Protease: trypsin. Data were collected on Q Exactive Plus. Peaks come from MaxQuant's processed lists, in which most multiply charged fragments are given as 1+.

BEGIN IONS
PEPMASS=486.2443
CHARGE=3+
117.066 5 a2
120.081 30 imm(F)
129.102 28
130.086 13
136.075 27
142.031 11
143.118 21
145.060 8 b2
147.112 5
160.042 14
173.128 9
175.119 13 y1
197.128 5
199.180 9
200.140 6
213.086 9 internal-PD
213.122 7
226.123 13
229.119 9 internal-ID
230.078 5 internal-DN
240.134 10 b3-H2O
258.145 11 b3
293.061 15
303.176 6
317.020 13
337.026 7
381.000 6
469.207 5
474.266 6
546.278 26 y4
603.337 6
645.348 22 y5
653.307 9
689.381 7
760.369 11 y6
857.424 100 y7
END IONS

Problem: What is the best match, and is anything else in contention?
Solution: SGLIDNPDVSHFR
ID confidence: secure, 99%

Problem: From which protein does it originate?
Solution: Heme A synthase (ctaA, A5FA69), residues 145 to 157.

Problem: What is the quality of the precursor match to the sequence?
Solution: Since the calculated m/z is 486.2442, the error works out to +0.3 ppm.